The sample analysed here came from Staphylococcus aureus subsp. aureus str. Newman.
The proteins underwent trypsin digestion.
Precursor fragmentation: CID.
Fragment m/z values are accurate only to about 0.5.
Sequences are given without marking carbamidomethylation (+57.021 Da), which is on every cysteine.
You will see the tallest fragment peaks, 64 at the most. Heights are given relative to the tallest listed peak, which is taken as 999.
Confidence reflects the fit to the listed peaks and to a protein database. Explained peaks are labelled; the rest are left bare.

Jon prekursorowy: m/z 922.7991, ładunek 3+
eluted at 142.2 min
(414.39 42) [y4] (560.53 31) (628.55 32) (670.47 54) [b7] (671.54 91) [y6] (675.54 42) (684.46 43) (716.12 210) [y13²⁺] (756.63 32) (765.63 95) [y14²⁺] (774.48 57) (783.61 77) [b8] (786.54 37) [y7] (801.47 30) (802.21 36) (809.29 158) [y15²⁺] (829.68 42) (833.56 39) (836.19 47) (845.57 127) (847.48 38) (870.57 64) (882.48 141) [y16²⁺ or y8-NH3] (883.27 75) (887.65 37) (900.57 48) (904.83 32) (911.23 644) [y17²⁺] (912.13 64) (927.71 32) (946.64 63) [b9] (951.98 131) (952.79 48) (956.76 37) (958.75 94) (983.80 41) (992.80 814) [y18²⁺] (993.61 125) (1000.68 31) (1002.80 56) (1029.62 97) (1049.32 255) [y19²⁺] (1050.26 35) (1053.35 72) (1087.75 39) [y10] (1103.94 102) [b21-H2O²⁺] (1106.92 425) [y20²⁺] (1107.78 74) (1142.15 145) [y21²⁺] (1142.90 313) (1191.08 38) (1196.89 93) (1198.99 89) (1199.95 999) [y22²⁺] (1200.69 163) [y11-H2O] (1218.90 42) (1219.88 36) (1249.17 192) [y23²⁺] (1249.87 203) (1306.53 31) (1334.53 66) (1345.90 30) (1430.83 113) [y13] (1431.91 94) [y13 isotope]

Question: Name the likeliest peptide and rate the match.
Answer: VGLVDADIYGFSVPDMMGIDEKPGIK
ID confidence: high
Alternatives: -

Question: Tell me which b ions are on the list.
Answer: b7, b8 and b9.

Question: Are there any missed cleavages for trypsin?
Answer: There are none.